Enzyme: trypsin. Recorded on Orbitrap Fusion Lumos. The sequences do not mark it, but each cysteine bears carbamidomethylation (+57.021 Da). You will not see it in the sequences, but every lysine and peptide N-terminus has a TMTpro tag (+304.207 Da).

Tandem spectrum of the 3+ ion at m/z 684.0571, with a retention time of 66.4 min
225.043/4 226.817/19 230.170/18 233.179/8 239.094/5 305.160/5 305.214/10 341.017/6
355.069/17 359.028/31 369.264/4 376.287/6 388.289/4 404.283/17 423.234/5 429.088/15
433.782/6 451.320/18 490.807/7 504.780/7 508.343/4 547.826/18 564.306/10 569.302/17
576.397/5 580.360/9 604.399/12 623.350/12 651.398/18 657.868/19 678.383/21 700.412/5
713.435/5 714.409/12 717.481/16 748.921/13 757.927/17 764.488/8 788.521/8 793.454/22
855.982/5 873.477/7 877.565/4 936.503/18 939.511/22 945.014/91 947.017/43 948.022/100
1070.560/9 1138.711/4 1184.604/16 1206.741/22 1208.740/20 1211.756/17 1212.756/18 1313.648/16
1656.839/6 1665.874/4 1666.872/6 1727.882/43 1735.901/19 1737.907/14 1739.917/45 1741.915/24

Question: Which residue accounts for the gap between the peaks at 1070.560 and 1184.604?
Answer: Gap: 114.044 | Match: asparagine (N) | Residue mass: 114.043

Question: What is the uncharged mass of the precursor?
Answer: Taking the proton mass 1.00728 off the m/z and then multiplying by 3 gives 2049.149 Da.

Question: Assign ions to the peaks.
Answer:
- 793.454: y7
- 678.383: precursor-NH3 3+
- 657.868: b6 2+
- 547.826: b4 2+
- 757.927: b8 2+
- 1184.604: y10
- 1313.648: y11
- 748.921: b8-H2O 2+
- 714.409: b7 2+
- 623.350: y5
- 305.214: tag ion
- 1070.560: y9
- 490.807: b3 2+
- 433.782: b2 2+
- 305.160: y2-NH3
- 423.234: y3
- 855.982: b10-H2O 2+
- 369.264: b1 2+

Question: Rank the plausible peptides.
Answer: KENNYGLSITFR
Assignment confidence: near certain, 99%
Probable co-eluting peptide: VSLIAEK, 2+, precursor 684.44. Ions: y1 451.320, y2 580.360, b3 604.399, y3 651.398, b4 717.481, y4 764.488, b5 788.521, y5 877.565